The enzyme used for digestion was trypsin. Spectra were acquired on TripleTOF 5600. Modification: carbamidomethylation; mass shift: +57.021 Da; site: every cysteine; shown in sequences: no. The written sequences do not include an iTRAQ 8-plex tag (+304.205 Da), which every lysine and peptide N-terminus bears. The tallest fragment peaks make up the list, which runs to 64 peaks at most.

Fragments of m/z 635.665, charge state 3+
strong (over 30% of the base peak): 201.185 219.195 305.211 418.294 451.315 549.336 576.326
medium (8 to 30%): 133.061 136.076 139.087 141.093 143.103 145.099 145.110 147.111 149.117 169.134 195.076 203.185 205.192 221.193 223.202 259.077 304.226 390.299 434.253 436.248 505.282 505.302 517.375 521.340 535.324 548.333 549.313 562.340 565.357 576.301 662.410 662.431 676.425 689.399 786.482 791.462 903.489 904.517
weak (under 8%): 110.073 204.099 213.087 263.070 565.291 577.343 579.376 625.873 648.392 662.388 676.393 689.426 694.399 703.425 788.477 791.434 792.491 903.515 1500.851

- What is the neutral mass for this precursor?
  The expression (m/z − 1.00728) × 3 evaluates to 1903.973 Da.

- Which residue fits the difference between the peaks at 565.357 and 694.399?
  Gap of 129.042 observed, consistent with residue mass 129.043 for glutamate (E).

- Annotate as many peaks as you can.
  451.315: y1 +K
565.357: y2 +N
694.399: y3 +E
418.294: b1 +L
549.336: b2 +M
791.462: b4 +IE
548.333: y2-NH3
676.393: y3-H2O
390.299: a1
521.340: a2
305.211: tag ion

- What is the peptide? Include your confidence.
  1. LMIEM(ox)DGTENK [99%]

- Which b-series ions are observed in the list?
  b1, b2 and b4.